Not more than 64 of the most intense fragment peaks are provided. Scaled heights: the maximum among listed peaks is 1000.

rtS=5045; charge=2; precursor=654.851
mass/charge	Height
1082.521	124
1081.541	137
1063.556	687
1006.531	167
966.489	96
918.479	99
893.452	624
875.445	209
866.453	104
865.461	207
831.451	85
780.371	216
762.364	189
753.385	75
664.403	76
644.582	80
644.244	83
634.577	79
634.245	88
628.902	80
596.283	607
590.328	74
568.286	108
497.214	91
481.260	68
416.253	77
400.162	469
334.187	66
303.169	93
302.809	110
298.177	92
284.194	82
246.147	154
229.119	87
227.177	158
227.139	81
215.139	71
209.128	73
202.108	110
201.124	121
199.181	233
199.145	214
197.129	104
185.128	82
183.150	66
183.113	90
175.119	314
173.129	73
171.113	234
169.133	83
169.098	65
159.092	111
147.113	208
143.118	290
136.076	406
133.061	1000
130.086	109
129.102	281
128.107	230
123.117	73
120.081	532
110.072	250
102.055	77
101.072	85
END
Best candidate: DFHPVPSIIGIN
Posterior probability: 0.99
PTMs: none
Molecular formula: C61H93N15O17
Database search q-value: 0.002
Protein: Pyrethroid hydrolase Ces2e (Ces2e, Q8BK48)
Protein positions: 331-342
Organism: Mus musculus
Residues the ladder does not order: D1-H3, P6-S7
Identified fragments:
* 110.072 = Imm-H
* 120.081 = Imm-F
* 133.061 = y1
* 143.118 = internal-IG-CO
* 169.133 = internal-PV-CO
* 171.113 = internal-IG
* 173.129 = internal-SI-CO
* 183.113 = internal-SI-H2O
* 197.129 = internal-PV
* 199.181 = internal-II-CO
* 201.124 = internal-SI
* 227.177 = internal-II
* 229.119 = y2-NH3
* 246.147 = y2
* 298.177 = internal-PSI
* 303.169 = y3
* 334.187 = internal-HPV
* 400.162 = b3
* 416.253 = y4
* 481.260 = internal-FHPV
* 497.214 = b4
* 568.286 = a5
* 596.283 = b5
* 762.364 = b7-H2O
* 780.371 = b7
* 865.461 = a8
* 875.445 = b8-H2O
* 893.452 = b8
* 1006.531 = b9
* 1063.556 = b10

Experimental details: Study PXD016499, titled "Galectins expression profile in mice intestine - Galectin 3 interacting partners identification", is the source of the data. Source species: Mus musculus. Conditions of this sample: strain: C57BL/6; material: jejunum enterocytes. Proteolysis: trypsin. Peptides were fragmented with HCD.